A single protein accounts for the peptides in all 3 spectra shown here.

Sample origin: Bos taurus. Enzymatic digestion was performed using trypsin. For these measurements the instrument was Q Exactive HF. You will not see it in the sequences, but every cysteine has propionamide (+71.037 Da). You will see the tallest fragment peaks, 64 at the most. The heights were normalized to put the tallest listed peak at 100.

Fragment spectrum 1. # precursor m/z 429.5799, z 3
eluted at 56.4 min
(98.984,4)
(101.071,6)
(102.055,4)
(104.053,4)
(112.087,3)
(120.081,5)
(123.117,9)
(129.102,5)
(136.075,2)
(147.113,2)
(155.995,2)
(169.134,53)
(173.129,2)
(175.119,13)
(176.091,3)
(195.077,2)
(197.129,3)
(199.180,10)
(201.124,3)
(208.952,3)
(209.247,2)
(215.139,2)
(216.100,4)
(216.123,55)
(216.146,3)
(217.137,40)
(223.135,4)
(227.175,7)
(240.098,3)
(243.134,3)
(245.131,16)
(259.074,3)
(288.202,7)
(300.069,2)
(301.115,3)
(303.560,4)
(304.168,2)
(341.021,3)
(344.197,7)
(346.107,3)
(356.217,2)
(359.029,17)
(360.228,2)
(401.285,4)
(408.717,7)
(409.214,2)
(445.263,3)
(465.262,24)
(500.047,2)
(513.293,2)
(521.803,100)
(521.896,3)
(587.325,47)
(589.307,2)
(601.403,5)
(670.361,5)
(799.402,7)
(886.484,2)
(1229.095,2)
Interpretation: LMLLELENRR
Posterior probability: 0.99
Competing matches: none found
Explained peaks: [(175.119, "y1"), (445.263, "y3"), (223.135, "y3 2+"), (344.197, "y5 2+"), (408.717, "y6 2+"), (465.262, "y7 2+"), (521.803, "y8 2+"), (587.325, "y9 2+"), (245.131, "b2"), (670.361, "y5-NH3"), (799.402, "y6-NH3"), (513.293, "y8-NH3 2+"), (217.137, "a2"), (199.180, "internal-LL-CO"), (215.139, "internal-LE-CO"), (227.175, "internal-LL"), (243.134, "internal-LE"), (356.217, "internal-LLE"), (102.055, "immonium E"), (104.053, "immonium M"), (112.087, "immonium R-NH3")]

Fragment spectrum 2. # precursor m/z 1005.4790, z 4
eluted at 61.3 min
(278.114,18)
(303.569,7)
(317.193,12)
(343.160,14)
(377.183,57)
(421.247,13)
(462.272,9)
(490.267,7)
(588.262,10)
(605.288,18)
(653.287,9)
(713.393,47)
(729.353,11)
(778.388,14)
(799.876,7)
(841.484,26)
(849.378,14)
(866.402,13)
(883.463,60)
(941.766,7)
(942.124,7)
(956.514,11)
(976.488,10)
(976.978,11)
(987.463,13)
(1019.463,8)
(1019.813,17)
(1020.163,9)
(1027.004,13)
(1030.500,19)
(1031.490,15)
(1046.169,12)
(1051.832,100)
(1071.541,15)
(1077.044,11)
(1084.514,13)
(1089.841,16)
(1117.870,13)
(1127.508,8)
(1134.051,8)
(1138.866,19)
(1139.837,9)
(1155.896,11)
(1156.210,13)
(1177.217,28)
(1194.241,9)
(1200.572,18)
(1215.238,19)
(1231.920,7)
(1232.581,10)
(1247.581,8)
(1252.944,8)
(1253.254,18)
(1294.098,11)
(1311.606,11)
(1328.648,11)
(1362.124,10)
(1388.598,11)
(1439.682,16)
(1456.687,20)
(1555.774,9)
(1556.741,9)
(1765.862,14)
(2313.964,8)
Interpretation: VYNLDFNPPHVHGM(ox)DDVTGEPLVQQEDDKPEAVAAR
Posterior probability: 0.99
Competing matches: none found
Explained peaks: [(317.193, "y3"), (713.393, "y7"), (841.484, "y8"), (421.247, "y8 2+"), (956.514, "y9"), (1071.541, "y10"), (1200.572, "y11"), (1328.648, "y12"), (1456.687, "y13"), (1555.774, "y14"), (778.388, "y14 2+"), (883.463, "y16 2+"), (976.488, "y18 2+"), (1027.004, "y19 2+"), (1134.051, "y21 2+"), (1362.124, "y25 2+"), (1051.832, "y29 3+"), (1089.841, "y30 3+"), (1138.866, "y31 3+"), (1177.217, "y32 3+"), (1252.944, "y34 3+"), (377.183, "b3"), (490.267, "b4"), (605.288, "b5"), (866.402, "b7"), (1127.508, "b20 2+"), (1232.581, "b22 2+"), (1311.606, "y12-NH3"), (1439.682, "y13-NH3"), (588.262, "b5-NH3"), (849.378, "b7-NH3"), (462.272, "a4"), (278.114, "internal-YN"), (343.160, "internal-NLD")]

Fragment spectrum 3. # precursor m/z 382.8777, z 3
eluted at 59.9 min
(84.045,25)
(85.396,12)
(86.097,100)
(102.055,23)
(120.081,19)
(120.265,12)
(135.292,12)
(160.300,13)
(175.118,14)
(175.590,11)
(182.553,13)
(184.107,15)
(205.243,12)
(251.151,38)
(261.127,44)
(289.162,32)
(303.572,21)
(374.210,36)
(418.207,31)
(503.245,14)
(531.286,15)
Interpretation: LM(ox)LLELENR
Posterior probability: 0.99
Competing matches: none found
Explained peaks: [(175.118, "y1"), (289.162, "y2"), (418.207, "y3"), (531.286, "y4"), (261.127, "b2"), (374.210, "b3"), (84.045, "immonium E-H2O"), (86.097, "immonium L/I"), (102.055, "immonium E")]

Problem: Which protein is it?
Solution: Adenylate kinase 4, mitochondrial (AK4, Q0VCP1).

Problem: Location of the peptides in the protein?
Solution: LMLLELENR (72-80), LMLLELENRR (72-81), VYNLDFNPPHVHGMDDVTGEPLVQQEDDKPEAVAAR (135-170).

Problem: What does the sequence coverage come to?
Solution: Of 223 residues, they cover 46 (21%).